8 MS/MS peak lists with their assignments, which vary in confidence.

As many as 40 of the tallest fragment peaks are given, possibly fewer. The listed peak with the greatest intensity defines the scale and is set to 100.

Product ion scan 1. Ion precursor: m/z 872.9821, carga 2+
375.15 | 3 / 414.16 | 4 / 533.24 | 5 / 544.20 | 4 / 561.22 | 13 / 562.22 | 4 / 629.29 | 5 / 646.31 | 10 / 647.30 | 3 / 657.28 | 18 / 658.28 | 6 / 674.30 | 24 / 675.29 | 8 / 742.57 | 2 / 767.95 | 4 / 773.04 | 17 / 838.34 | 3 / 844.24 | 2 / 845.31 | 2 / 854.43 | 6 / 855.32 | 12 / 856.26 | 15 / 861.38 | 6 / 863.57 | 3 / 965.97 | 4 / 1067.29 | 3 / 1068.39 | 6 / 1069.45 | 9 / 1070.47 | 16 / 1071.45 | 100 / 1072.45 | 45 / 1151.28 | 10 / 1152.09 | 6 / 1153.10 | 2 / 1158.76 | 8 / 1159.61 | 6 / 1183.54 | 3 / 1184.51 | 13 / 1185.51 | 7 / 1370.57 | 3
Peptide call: FLNWIPLGYIFETK[+4.0251] (75%); alternatively none of these (25%)
Peak annotations:
375.15 | 3 b3 / 414.16 | 4 ? / 533.24 | 5 a4 / 544.20 | 4 b4-NH3 / 561.22 | 13 b4 / 562.22 | 4 b4 isotope / 629.29 | 5 ? / 646.31 | 10 a5 / 647.30 | 3 ? / 657.28 | 18 b5-NH3 / 658.28 | 6 b5-NH3 isotope / 674.30 | 24 b5 / 675.29 | 8 b5 isotope / 742.57 | 2 ? / 767.95 | 4 ? / 773.04 | 17 ? / 838.34 | 3 ? / 844.24 | 2 ? / 845.31 | 2 ? / 854.43 | 6 ? / 855.32 | 12 ? / 856.26 | 15 ? / 861.38 | 6 y7 / 863.57 | 3 ? / 965.97 | 4 ? / 1067.29 | 3 ? / 1068.39 | 6 ? / 1069.45 | 9 ? / 1070.47 | 16 ? / 1071.45 | 100 y9 / 1072.45 | 45 y9 isotope / 1151.28 | 10 ? / 1152.09 | 6 ? / 1153.10 | 2 ? / 1158.76 | 8 ? / 1159.61 | 6 ? / 1183.54 | 3 ? / 1184.51 | 13 y10 / 1185.51 | 7 y10 isotope / 1370.57 | 3 y11

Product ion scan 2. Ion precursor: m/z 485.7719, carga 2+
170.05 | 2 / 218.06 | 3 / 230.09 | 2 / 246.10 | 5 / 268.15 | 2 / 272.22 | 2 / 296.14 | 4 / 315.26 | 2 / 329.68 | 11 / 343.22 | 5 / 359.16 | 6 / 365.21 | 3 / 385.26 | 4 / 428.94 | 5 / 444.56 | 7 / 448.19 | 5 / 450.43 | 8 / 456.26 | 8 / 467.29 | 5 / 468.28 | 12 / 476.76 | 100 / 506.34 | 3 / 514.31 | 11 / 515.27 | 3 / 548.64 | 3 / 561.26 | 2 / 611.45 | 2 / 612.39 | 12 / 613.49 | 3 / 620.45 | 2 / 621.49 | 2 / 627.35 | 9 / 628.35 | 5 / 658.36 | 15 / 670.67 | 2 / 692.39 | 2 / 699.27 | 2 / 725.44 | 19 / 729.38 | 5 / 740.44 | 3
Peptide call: NMINIISR[+10.0083] (85%); alternatively QLAPIWDK (10%)
Different peptides fit this precursor.
Molecular formula: C34[13C]6H73N9[15N]4O12S
Mass error: -1.3 ppm
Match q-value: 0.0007
Peak annotations for the leading candidate:
170.05 | 2 ? / 218.06 | 3 a2 / 230.09 | 2 ? / 246.10 | 5 b2 / 268.15 | 2 ? / 272.22 | 2 y2 / 296.14 | 4 ? / 315.26 | 2 ? / 329.68 | 11 ? / 343.22 | 5 ? / 359.16 | 6 b3 / 365.21 | 3 ? / 385.26 | 4 y3 / 428.94 | 5 ? / 444.56 | 7 ? / 448.19 | 5 ? / 450.43 | 8 ? / 456.26 | 8 b4-NH3 / 467.29 | 5 ? / 468.28 | 12 ? / 476.76 | 100 prec-H2O 2+ / 506.34 | 3 ? / 514.31 | 11 ? / 515.27 | 3 ? / 548.64 | 3 ? / 561.26 | 2 ? / 611.45 | 2 ? / 612.39 | 12 y5 / 613.49 | 3 y5 isotope / 620.45 | 2 ? / 621.49 | 2 ? / 627.35 | 9 ? / 628.35 | 5 ? / 658.36 | 15 ? / 670.67 | 2 ? / 692.39 | 2 ? / 699.27 | 2 ? / 725.44 | 19 y6 / 729.38 | 5 ? / 740.44 | 3 ?

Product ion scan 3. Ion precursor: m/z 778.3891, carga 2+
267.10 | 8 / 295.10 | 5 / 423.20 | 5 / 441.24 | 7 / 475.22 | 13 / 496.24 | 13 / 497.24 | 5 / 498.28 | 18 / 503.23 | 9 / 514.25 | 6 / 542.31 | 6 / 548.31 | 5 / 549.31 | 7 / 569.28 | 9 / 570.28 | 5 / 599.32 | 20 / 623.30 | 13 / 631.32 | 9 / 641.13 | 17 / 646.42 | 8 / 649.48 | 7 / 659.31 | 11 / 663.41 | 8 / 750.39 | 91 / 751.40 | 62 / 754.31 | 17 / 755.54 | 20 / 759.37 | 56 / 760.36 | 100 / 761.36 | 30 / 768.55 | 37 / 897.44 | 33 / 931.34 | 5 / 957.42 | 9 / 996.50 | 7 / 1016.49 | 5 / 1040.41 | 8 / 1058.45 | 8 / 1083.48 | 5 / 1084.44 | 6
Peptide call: EIDDSVLGQTGPYR[+6.0201] (90%)
Molecular formula: C60[13C]6H104N18O25
Mass error: +1.0 ppm
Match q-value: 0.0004
Peak annotations:
267.10 | 8 ? / 295.10 | 5 ? / 423.20 | 5 y3-H2O / 441.24 | 7 y3 / 475.22 | 13 ? / 496.24 | 13 ? / 497.24 | 5 ? / 498.28 | 18 y4 / 503.23 | 9 ? / 514.25 | 6 ? / 542.31 | 6 ? / 548.31 | 5 ? / 549.31 | 7 ? / 569.28 | 9 ? / 570.28 | 5 ? / 599.32 | 20 y5 / 623.30 | 13 ? / 631.32 | 9 a6 / 641.13 | 17 b6-H2O / 646.42 | 8 ? / 649.48 | 7 ? / 659.31 | 11 b6 / 663.41 | 8 ? / 750.39 | 91 ? / 751.40 | 62 ? / 754.31 | 17 b7-H2O / 755.54 | 20 ? / 759.37 | 56 ? / 760.36 | 100 ? / 761.36 | 30 ? / 768.55 | 37 ? / 897.44 | 33 y8 / 931.34 | 5 ? / 957.42 | 9 b9 / 996.50 | 7 y9 / 1016.49 | 5 ? / 1040.41 | 8 b10-H2O / 1058.45 | 8 b10 / 1083.48 | 5 y10 / 1084.44 | 6 ?

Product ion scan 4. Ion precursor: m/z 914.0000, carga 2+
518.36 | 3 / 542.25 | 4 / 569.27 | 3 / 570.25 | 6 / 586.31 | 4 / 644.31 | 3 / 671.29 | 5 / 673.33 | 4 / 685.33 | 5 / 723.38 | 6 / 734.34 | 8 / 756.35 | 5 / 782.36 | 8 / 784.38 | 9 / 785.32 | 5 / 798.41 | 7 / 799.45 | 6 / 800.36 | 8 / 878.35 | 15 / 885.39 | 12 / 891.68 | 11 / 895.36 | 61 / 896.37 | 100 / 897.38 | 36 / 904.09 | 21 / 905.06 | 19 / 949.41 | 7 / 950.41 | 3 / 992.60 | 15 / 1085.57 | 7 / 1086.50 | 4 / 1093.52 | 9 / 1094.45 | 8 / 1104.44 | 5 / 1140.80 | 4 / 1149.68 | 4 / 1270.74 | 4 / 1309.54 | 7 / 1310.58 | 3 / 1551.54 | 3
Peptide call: LR[+6.0201]LESEGSPETLTNLR[+6.0201] (50%); alternatively none of these (50%)
Peak annotations:
518.36 | 3 b4 / 542.25 | 4 ? / 569.27 | 3 ? / 570.25 | 6 ? / 586.31 | 4 ? / 644.31 | 3 ? / 671.29 | 5 ? / 673.33 | 4 ? / 685.33 | 5 ? / 723.38 | 6 y6 / 734.34 | 8 b6 / 756.35 | 5 ? / 782.36 | 8 ? / 784.38 | 9 ? / 785.32 | 5 ? / 798.41 | 7 ? / 799.45 | 6 ? / 800.36 | 8 ? / 878.35 | 15 b8 / 885.39 | 12 ? / 891.68 | 11 ? / 895.36 | 61 ? / 896.37 | 100 ? / 897.38 | 36 ? / 904.09 | 21 ? / 905.06 | 19 ? / 949.41 | 7 y8 / 950.41 | 3 y8 isotope / 992.60 | 15 ? / 1085.57 | 7 ? / 1086.50 | 4 ? / 1093.52 | 9 y10 / 1094.45 | 8 y10 isotope / 1104.44 | 5 b10 / 1140.80 | 4 ? / 1149.68 | 4 ? / 1270.74 | 4 ? / 1309.54 | 7 y12 / 1310.58 | 3 y12 isotope / 1551.54 | 3 ?

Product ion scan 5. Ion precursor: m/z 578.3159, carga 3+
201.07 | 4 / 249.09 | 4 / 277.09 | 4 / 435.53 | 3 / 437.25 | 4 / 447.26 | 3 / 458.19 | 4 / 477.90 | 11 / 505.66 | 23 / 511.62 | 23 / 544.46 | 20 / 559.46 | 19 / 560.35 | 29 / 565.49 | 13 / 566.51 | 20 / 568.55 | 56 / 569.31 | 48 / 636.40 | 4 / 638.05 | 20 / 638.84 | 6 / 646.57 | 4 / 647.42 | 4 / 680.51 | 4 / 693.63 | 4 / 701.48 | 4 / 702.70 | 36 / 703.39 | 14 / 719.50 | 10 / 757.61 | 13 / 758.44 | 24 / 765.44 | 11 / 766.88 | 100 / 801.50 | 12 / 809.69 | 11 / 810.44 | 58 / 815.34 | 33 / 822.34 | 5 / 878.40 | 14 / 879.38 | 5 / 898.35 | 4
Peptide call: LSQELEYLTEDVK[+4.0251]R[+6.0201] (80%); alternatively none of these (20%)
Peak annotations:
201.07 | 4 b2 / 249.09 | 4 ? / 277.09 | 4 ? / 435.53 | 3 ? / 437.25 | 4 ? / 447.26 | 3 ? / 458.19 | 4 b4 / 477.90 | 11 ? / 505.66 | 23 ? / 511.62 | 23 y12 3+ / 544.46 | 20 ? / 559.46 | 19 ? / 560.35 | 29 ? / 565.49 | 13 ? / 566.51 | 20 ? / 568.55 | 56 ? / 569.31 | 48 ? / 636.40 | 4 ? / 638.05 | 20 ? / 638.84 | 6 ? / 646.57 | 4 ? / 647.42 | 4 ? / 680.51 | 4 ? / 693.63 | 4 ? / 701.48 | 4 ? / 702.70 | 36 y11 2+ / 703.39 | 14 ? / 719.50 | 10 ? / 757.61 | 13 y6 / 758.44 | 24 ? / 765.44 | 11 ? / 766.88 | 100 y12 2+ / 801.50 | 12 y13-H2O 2+ / 809.69 | 11 ? / 810.44 | 58 y13 2+ / 815.34 | 33 ? / 822.34 | 5 ? / 878.40 | 14 ? / 879.38 | 5 ? / 898.35 | 4 ?

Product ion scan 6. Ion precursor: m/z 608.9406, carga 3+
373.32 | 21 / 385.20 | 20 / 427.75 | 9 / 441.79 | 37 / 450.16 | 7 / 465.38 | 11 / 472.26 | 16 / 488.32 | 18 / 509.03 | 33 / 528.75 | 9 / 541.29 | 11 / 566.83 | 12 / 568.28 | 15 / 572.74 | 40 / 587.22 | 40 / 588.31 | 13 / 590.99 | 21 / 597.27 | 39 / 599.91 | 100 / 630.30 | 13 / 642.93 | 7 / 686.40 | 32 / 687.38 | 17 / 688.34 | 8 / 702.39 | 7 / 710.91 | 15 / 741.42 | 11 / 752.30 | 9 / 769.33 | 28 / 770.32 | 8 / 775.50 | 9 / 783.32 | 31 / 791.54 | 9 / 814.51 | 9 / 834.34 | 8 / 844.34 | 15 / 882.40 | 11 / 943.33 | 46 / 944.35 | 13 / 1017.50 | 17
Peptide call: PGSVAENNLC[+57.0215]SQYEEK (90%)
Molecular formula: C75H117N21O30S
Mass error: +0.2 ppm
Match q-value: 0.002
Specificity: one end was not made by the enzyme
Peak annotations:
373.32 | 21 ? / 385.20 | 20 b8 2+ / 427.75 | 9 ? / 441.79 | 37 b9 2+ / 450.16 | 7 ? / 465.38 | 11 ? / 472.26 | 16 y7 2+ / 488.32 | 18 ? / 509.03 | 33 ? / 528.75 | 9 y8 2+ / 541.29 | 11 b6 / 566.83 | 12 ? / 568.28 | 15 y4 / 572.74 | 40 ? / 587.22 | 40 ? / 588.31 | 13 ? / 590.99 | 21 ? / 597.27 | 39 ? / 599.91 | 100 ? / 630.30 | 13 ? / 642.93 | 7 y10 2+ / 686.40 | 32 ? / 687.38 | 17 ? / 688.34 | 8 ? / 702.39 | 7 ? / 710.91 | 15 b13 2+ / 741.42 | 11 ? / 752.30 | 9 ? / 769.33 | 28 b8 / 770.32 | 8 b8 isotope / 775.50 | 9 b14 2+ / 783.32 | 31 y6 / 791.54 | 9 ? / 814.51 | 9 ? / 834.34 | 8 ? / 844.34 | 15 ? / 882.40 | 11 b9 / 943.33 | 46 y7 / 944.35 | 13 y7 isotope / 1017.50 | 17 ?

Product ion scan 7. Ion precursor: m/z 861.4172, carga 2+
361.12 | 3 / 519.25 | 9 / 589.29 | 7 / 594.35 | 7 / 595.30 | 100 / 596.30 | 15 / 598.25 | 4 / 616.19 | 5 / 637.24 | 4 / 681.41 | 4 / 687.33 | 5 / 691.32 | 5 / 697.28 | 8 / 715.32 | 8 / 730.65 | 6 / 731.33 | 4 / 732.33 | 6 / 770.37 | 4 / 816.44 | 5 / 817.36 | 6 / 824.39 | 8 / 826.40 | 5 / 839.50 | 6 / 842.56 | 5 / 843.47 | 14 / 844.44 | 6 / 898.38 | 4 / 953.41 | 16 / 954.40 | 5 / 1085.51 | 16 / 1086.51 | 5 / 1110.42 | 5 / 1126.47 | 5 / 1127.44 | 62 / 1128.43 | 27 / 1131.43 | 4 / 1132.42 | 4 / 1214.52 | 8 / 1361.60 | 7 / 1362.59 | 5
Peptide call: TC[+57.0215]VFEK[+4.0251]ENDPSVMR[+6.0201] (99%)
Molecular formula: C65[13C]6H110[2H]4N20O25S2
Mass error: +2.4 ppm
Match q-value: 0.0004
Peak annotations:
361.12 | 3 b3 / 519.25 | 9 ? / 589.29 | 7 ? / 594.35 | 7 ? / 595.30 | 100 y5 / 596.30 | 15 y5 isotope / 598.25 | 4 ? / 616.19 | 5 ? / 637.24 | 4 b5 / 681.41 | 4 y11 2+ / 687.33 | 5 ? / 691.32 | 5 ? / 697.28 | 8 b12-NH3 2+ or b12-H2O 2+ / 715.32 | 8 ? / 730.65 | 6 ? / 731.33 | 4 ? / 732.33 | 6 ? / 770.37 | 4 ? / 816.44 | 5 ? / 817.36 | 6 ? / 824.39 | 8 y7 / 826.40 | 5 ? / 839.50 | 6 ? / 842.56 | 5 ? / 843.47 | 14 ? / 844.44 | 6 ? / 898.38 | 4 b7 / 953.41 | 16 y8 / 954.40 | 5 y8 isotope / 1085.51 | 16 y9 / 1086.51 | 5 y9 isotope / 1110.42 | 5 b9-NH3 / 1126.47 | 5 ? / 1127.44 | 62 b9 / 1128.43 | 27 b9 isotope / 1131.43 | 4 ? / 1132.42 | 4 ? / 1214.52 | 8 y10 / 1361.60 | 7 y11 / 1362.59 | 5 y11 isotope

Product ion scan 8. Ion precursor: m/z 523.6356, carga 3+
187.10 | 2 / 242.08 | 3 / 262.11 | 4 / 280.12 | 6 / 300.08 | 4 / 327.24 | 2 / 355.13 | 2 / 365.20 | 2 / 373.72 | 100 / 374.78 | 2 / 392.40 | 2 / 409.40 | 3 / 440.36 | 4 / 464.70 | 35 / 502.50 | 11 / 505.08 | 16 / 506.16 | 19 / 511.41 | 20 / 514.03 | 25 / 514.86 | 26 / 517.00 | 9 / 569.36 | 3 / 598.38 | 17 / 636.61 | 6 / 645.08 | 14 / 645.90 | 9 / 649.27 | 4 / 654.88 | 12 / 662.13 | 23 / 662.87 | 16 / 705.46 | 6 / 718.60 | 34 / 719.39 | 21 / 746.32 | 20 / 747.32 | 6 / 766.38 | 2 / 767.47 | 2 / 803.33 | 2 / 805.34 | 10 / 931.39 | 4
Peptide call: K[+4.0251]IGEEEIQK[+4.0251]PEEK[+4.0251] (99%)
Molecular formula: C67H101[2H]12N17O25
Mass error: +0.2 ppm
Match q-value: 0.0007
Peak annotations:
187.10 | 2 ? / 242.08 | 3 ? / 262.11 | 4 y2-H2O / 280.12 | 6 y2 / 300.08 | 4 ? / 327.24 | 2 ? / 355.13 | 2 ? / 365.20 | 2 ? / 373.72 | 100 ? / 374.78 | 2 ? / 392.40 | 2 ? / 409.40 | 3 y3 / 440.36 | 4 y7 2+ / 464.70 | 35 ? / 502.50 | 11 ? / 505.08 | 16 y8 2+ / 506.16 | 19 y4 / 511.41 | 20 ? / 514.03 | 25 ? / 514.86 | 26 ? / 517.00 | 9 ? / 569.36 | 3 y9 2+ / 598.38 | 17 ? / 636.61 | 6 ? / 645.08 | 14 ? / 645.90 | 9 ? / 649.27 | 4 ? / 654.88 | 12 ? / 662.13 | 23 y11 2+ / 662.87 | 16 ? / 705.46 | 6 ? / 718.60 | 34 y12 2+ / 719.39 | 21 ? / 746.32 | 20 ? / 747.32 | 6 ? / 766.38 | 2 y6 / 767.47 | 2 ? / 803.33 | 2 b7 / 805.34 | 10 ? / 931.39 | 4 b8

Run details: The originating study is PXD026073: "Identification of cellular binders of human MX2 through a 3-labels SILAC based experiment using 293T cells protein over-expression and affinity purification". Biological source: Homo sapiens. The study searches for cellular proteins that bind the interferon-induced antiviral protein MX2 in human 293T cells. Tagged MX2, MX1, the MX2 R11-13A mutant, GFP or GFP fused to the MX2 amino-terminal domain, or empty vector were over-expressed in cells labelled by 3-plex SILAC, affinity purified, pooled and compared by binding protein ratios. Enzymatic digestion was performed using trypsin. Instrument used: LTQ Orbitrap Velos. Fragments were measured at unit resolution, so match them within 0.5 m/z.